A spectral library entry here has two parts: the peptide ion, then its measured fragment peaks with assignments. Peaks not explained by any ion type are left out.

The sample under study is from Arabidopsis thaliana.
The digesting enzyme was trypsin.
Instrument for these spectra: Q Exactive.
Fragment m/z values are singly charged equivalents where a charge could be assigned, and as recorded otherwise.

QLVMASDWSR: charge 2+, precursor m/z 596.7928
[175.118,14] "y1"
[214.154,26] "a2"
[224.138,18] "b2-H2O"
[242.148,16] "b2"
[323.206,9] "b3-H2O"
[324.190,17] "b3-NH3"
[341.216,9] "b3"
[448.228,32] "y3"
[454.246,5] "b4-H2O"
[563.254,5] "y4"
[630.329,10] "b6"
[650.286,47] "y5"
[721.322,69] "y6"
[852.362,88] "y7"
[951.429,100] "y8"
[1064.509,6] "y9"
Confidence: 99%